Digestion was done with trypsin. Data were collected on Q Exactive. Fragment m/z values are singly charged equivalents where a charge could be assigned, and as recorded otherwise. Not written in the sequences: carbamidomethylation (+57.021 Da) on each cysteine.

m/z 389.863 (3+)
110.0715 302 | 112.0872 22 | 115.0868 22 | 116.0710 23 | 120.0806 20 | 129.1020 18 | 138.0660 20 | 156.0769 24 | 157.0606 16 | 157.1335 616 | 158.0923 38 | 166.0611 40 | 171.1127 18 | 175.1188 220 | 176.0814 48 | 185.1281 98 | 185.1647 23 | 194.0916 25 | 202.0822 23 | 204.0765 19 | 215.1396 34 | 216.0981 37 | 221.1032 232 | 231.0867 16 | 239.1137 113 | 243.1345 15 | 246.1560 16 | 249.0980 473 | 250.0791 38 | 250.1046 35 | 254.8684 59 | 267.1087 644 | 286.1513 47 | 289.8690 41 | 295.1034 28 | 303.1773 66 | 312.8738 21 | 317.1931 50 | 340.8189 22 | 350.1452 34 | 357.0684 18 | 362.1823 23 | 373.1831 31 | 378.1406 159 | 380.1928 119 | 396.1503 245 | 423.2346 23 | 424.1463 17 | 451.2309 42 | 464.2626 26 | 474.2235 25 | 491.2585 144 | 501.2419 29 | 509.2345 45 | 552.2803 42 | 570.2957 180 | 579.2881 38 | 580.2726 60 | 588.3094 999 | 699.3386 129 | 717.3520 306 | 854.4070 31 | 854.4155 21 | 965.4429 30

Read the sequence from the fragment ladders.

Taking the precursor at m/z 389.863 with its charge of 3+, we get a neutral mass of 1166.567 Da.

y ladder (C-terminus first), start = water + proton (19.018):
y1 175.1188: +156.1010 = R
y2 303.1773: +128.0585 = Q
y4 491.2585: +188.0812 = maybe G + M, or S + T; order not shown
y5 588.3094: +97.0509 = P
y6 717.3520: +129.0426 = E
y7 854.4155: +137.0635 = H
Interval from the last y ion to the full peptide (MH+): 313.16 = a gap, not read here

Take a proton (1.007) as the start and read the b series from the N-terminus:
b2 185.1281: +184.1208 = maybe A + L/I; order not shown
b4 451.2309: +266.1028 = maybe E + H; order not shown
b5 580.2726: +129.0417 = E

Given the precursor mass, the b ion at 185.1281 and the y ion at 854.4155 break bonds that are 129.04 apart: E

What the steps support is (184.1208 Da)EHEP(188.0812 Da)QR; they leave the rest open.

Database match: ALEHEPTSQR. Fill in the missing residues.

184.1208 Da is AL, whose residues add up to 184.121.
188.0812 Da is TS, whose residues add up to 188.080.
The peptide's calculated mass is 1166.568 Da.

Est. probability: 99%
Explained peaks: 110.0715 = H immonium | 112.0872 = R-NH3 immonium | 157.1335 = a2 | 158.0923 = y1-NH3 | 175.1188 = y1 | 185.1281 = b2 | 215.1396 = internal LE-CO | 216.0981 = internal SQ | 239.1137 = internal EH-CO | 243.1345 = internal LE | 249.0980 = internal EH-H2O | 267.1087 = internal EH | 286.1513 = y2-NH3 | 303.1773 = y2 | 362.1823 = internal LEH-H2O | 373.1831 = y3-NH3 | 378.1406 = internal EHE-H2O | 380.1928 = internal LEH | 396.1503 = internal EHE | 423.2346 = a4 | 451.2309 = b4 | 491.2585 = y4 | 509.2345 = internal LEHE | 552.2803 = a5 | 570.2957 = y5-H2O | 580.2726 = b5 | 588.3094 = y5 | 699.3386 = y6-H2O | 717.3520 = y6 | 854.4155 = y7 | 965.4429 = y8-H2O